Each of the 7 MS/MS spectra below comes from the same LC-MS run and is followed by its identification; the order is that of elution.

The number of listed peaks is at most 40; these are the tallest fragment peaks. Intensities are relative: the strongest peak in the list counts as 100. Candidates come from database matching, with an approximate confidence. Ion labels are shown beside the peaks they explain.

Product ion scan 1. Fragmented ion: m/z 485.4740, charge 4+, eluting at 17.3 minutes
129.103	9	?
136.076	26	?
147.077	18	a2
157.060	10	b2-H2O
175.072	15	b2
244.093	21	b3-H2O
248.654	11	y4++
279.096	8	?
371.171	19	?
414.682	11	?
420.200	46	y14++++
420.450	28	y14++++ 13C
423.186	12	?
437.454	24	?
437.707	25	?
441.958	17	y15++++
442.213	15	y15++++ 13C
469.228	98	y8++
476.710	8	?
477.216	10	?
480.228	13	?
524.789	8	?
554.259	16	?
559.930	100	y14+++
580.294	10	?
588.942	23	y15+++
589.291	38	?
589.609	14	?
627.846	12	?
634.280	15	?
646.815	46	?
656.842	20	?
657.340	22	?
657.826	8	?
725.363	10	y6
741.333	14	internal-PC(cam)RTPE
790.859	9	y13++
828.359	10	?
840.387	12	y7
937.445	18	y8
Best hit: SSSPC(cam)RTPEPDNDAHLR, probability 0.90
Order not shown by the fragments: C5-E9, N12-D13, A14-R17

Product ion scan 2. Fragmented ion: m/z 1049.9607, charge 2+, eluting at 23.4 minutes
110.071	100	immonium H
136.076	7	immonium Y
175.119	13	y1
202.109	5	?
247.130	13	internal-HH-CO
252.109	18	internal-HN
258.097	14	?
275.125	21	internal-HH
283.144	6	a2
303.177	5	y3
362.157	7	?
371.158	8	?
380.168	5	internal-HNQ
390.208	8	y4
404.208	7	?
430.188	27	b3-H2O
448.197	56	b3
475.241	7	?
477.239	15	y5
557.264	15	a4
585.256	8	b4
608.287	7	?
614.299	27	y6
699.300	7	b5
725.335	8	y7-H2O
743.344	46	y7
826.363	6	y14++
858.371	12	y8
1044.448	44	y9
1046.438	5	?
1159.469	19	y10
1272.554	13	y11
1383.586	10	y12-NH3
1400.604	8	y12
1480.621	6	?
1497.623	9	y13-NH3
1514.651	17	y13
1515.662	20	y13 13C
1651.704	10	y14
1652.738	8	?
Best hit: YFHHNQLDWDEHSSAGR, probability 0.99
Order not shown by the fragments: Y1-H3, A15-G16

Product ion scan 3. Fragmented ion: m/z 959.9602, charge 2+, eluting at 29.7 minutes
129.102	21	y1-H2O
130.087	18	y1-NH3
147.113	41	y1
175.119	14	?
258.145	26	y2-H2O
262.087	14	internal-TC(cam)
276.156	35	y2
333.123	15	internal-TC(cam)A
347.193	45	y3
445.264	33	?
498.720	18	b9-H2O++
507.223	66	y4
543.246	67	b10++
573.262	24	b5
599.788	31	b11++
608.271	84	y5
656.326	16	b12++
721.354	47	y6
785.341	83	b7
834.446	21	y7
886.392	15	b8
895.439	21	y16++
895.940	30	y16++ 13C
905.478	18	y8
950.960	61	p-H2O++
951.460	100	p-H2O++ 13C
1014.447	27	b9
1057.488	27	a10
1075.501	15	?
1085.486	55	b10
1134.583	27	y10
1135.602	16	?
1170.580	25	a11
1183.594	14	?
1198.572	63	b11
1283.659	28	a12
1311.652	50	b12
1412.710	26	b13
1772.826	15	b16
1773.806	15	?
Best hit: EARESPDTQALLTC(cam)AEK, probability 0.99
Order not shown by the fragments: A2-S5, P6-D7

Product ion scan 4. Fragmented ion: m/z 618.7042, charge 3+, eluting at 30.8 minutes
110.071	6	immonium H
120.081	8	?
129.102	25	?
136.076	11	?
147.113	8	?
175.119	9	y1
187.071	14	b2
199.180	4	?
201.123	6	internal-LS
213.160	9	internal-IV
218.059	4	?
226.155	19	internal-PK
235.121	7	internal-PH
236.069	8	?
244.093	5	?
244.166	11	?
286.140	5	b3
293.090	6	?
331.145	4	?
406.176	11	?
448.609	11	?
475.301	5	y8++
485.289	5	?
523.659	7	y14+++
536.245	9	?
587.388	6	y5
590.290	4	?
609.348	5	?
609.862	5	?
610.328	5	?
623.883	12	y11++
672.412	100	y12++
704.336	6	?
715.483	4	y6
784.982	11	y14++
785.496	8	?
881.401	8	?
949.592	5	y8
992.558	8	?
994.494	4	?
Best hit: DAVPKPPLSPHKLSIVR, probability 0.99
Order not shown by the fragments: D1-A2, P4-K5, P7-S9, P10-H11, L13-V16

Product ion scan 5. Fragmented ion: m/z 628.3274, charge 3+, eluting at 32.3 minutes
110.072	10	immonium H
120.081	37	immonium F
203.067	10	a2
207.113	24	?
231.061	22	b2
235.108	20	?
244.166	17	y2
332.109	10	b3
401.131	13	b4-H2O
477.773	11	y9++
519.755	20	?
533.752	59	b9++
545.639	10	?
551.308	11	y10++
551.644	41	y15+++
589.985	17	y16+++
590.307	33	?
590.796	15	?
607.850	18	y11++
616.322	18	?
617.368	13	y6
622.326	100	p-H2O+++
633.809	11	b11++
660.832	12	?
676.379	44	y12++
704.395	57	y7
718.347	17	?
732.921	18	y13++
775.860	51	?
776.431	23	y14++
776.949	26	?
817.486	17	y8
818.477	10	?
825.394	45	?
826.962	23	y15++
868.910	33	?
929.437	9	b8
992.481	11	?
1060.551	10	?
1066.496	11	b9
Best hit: DDTSLHLFHISTGKSPK, probability 0.99
Order not shown by the fragments: T12-S15, P16-K17

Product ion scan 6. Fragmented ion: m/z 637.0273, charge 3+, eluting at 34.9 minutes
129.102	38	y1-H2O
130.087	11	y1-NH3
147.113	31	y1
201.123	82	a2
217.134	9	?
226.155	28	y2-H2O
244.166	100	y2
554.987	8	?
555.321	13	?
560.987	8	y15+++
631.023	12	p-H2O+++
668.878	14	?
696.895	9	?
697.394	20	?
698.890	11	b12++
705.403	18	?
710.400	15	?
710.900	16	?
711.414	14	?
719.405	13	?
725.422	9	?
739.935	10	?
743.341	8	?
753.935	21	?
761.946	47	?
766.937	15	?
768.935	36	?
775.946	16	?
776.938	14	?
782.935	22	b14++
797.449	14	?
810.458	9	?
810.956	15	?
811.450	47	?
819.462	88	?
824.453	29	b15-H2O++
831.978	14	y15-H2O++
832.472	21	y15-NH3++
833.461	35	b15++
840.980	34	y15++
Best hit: DLPFSRPQLRVSPATPK, probability 0.90
Order not shown by the fragments: D1-L2, P3-S12, P13-A14

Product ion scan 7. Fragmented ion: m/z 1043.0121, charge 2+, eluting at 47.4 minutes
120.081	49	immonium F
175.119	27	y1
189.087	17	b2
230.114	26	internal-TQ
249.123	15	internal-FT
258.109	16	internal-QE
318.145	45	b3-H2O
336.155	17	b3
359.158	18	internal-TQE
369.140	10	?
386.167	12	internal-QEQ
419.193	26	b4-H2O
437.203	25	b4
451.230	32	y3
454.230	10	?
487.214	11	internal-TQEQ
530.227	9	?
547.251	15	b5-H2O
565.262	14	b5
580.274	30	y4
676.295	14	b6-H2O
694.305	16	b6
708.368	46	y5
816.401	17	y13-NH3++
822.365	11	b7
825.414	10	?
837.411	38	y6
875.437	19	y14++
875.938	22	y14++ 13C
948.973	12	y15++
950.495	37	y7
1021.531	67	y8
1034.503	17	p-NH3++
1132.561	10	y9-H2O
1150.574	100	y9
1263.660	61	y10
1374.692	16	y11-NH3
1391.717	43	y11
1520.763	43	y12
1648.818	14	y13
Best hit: TSFTQEQIEALEKEFER, probability 0.99
Order not shown by the fragments: T1-S2, F15-E16

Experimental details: Conditions of this sample: run type: standard. Fragmentation: HCD. Material: synthetic peptides.